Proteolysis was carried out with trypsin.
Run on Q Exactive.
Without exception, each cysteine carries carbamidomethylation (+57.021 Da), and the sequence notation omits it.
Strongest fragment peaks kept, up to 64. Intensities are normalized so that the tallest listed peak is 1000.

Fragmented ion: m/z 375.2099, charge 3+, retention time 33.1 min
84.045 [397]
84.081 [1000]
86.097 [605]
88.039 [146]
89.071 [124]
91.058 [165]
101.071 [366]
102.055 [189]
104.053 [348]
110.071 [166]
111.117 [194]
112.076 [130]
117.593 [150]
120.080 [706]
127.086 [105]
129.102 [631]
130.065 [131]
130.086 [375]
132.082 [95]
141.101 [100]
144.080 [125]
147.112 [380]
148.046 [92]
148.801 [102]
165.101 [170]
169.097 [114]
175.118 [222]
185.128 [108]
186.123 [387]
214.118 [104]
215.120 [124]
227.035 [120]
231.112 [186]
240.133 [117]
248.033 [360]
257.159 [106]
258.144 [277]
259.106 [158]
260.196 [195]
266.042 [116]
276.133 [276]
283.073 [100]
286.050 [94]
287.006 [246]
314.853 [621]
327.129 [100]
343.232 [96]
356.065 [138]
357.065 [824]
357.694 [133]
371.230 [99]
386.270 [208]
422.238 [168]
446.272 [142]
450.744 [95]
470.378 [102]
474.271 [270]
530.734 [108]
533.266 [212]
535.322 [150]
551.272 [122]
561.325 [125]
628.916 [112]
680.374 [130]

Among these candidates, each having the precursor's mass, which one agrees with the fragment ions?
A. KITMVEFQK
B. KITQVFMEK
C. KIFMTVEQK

A - KITMVEFQK. Matching b and y ions: 5 for A, 2 for B and 1 for C.

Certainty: 0.99
Identified fragments:
m/z 84.05: E-H2O immonium
m/z 84.08: K-NH3 immonium
m/z 86.10: L/I immonium
m/z 101.07: Q immonium
m/z 102.06: E immonium
m/z 104.05: M immonium
m/z 120.08: F immonium
m/z 129.10: y1-H2O
m/z 130.09: y1-NH3
m/z 147.11: y1
m/z 257.16: y2-H2O
m/z 258.14: y2-NH3
m/z 343.23: b3
m/z 422.24: y3
m/z 474.27: b4
m/z 533.27: y4-H2O
m/z 551.27: y4